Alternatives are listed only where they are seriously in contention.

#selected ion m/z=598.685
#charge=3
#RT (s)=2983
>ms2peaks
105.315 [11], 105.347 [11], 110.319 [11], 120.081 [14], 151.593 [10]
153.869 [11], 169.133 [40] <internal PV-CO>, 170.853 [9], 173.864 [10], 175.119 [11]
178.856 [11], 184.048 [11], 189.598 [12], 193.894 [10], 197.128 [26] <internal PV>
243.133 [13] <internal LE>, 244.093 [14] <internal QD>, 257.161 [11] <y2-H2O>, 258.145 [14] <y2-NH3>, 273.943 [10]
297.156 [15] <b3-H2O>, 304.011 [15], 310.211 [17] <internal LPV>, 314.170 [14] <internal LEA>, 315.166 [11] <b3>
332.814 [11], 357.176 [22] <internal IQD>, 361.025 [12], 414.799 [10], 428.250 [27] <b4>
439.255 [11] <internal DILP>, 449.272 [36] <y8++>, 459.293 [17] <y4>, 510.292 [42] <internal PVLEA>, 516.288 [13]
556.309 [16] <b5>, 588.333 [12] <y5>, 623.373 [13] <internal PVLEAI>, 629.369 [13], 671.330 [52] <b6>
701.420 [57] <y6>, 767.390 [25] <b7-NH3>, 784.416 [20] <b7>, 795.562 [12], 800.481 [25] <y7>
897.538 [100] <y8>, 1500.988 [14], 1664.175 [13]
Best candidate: ISNIQDILPVLEAIQK (99%)
Modified residues: none | Molecular formula: C81H140N20O25 | Monoisotopic mass: 1793.0299 Da | Intensity explained: 71% | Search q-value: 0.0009 | Observed mass: 1793.033 Da

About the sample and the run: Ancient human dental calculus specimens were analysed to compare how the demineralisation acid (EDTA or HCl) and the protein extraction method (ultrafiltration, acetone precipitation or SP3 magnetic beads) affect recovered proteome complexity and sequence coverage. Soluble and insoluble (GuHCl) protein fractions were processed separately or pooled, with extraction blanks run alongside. Digestion of the proteins employed trypsin.